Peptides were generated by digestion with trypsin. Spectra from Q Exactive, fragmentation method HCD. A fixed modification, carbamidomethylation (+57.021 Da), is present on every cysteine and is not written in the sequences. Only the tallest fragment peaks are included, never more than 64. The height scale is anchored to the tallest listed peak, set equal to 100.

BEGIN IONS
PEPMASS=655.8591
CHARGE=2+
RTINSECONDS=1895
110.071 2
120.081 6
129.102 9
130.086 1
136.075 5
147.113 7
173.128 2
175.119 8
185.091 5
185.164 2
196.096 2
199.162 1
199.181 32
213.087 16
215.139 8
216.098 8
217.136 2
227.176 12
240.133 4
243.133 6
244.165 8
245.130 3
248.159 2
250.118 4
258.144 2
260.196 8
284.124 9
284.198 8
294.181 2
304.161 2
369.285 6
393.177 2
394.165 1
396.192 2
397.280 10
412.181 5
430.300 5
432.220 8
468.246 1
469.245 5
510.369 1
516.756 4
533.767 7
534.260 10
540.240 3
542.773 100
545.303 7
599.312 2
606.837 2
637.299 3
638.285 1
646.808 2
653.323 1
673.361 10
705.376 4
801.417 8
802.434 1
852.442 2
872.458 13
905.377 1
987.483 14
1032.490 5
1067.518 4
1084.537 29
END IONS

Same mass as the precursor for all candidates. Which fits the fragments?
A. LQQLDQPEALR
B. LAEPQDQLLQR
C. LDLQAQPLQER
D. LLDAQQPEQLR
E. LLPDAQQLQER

Pick E, LLPDAQQLQER. Count of matched b and y ions: 2 for A, 2 for B, 5 for C, 6 for D and 12 for E.

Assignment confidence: 99%
Ions assigned: 175.119 -> y_1, 304.161 -> y_2, 432.220 -> y_3, 545.303 -> y_4, 673.361 -> y_5, 801.417 -> y_6, 872.458 -> y_7, 987.483 -> y_8, 1084.537 -> y_9, 542.773 -> y_9++, 599.312 -> y_10++, 227.176 -> b_2, 1067.518 -> y_9-NH3, 533.767 -> y_9-H2O++, 534.260 -> y_9-NH3++, 199.181 -> a_2, 185.091 -> int. PD-CO, 213.087 -> int. PD, 284.124 -> int. PDA, 412.181 -> int. PDAQ, 540.240 -> int. PDAQQ, 653.323 -> int. PDAQQL